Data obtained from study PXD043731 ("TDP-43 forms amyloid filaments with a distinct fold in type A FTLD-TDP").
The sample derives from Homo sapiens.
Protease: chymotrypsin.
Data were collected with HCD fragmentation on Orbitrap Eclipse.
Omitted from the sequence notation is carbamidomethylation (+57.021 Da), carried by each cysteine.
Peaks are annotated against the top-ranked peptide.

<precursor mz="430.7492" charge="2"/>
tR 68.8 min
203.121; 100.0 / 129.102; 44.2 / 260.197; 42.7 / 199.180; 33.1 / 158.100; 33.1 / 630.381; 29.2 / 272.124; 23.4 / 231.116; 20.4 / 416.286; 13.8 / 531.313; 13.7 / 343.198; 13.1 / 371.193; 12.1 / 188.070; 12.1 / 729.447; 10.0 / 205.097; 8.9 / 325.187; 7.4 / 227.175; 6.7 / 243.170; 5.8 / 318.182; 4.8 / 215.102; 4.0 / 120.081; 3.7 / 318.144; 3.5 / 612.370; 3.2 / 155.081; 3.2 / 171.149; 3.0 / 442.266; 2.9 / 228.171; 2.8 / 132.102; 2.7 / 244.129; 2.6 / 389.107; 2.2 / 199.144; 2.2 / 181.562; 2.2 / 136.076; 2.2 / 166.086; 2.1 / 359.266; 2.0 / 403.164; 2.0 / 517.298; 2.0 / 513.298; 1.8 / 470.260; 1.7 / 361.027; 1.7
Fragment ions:
132.102  y1
260.197  y2
359.266  y3
416.286  y4
531.313  y5
630.381  y6
729.447  y7
231.116  b2
243.170  y2-NH3
513.298  y5-H2O
612.370  y6-H2O
203.121  a2
171.149  VV-CO internal
199.144  VV internal
215.102  VD internal
228.171  VK internal
272.124  VDG internal
371.193  VVDG internal
Putative peptide: MVVDGVKL (confidence 0.99)
PTMs: none; Molecular formula: C38H69N9O11S; Mass error: +0.1 ppm; Share of listed intensity explained: 60%; Bonds covered: 7 of 7; Protein match: Creatine kinase B-type (CKB, P12277); Position in protein: 352-359; Precursor neutral mass: 859.484 Da; Order not fixed by the main ion series: none